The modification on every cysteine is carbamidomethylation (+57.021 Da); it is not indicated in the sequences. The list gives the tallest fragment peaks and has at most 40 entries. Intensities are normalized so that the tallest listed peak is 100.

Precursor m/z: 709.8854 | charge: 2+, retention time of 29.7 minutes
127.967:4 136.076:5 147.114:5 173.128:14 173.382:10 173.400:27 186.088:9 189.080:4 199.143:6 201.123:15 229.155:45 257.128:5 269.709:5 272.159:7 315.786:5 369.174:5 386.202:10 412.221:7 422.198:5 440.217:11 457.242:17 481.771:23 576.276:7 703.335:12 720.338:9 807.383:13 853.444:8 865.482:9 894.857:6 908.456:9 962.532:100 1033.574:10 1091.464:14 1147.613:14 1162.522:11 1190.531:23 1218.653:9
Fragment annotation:
147.114: y1 +K
865.482: y8
962.532: y9 +P
481.771: y9^2
1033.574: y10 +A
1147.613: y11 +N
1218.653: y12 +A
201.123: b2 +SL
272.159: b3 +A
386.202: b4 +N
457.242: b5 +A
369.174: b4-17
440.217: b5-17
173.128: a2
186.088: AN internal
136.076: immonium Y
Best hit: SLANAPGNYSAIIK, 0.90
Molecular formula: C63H103N17O20; Theoretical neutral mass: 1417.7565 Da; Matched intensity: 53%; Cleavages seen: 6 of 13; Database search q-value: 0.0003; Source protein: Penicillin-binding protein A (pbpA, A0A0D8FUB7); Species: Ferrimicrobium acidiphilum; Measured neutral mass: 1417.756 Da; Termini: one end was not made by the enzyme

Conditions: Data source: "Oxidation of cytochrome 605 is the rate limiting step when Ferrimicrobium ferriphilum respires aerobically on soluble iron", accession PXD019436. The sample material stems from Ferrimicrobium acidiphilum DSM 19497. Conditions of this sample: run type: fraction series; strain: DSM 19497; material: cells; fraction: basic reverse phase fraction 09. Cleaved with trypsin. Mass spectrometer: Orbitrap Fusion. Fragmentation method: HCD.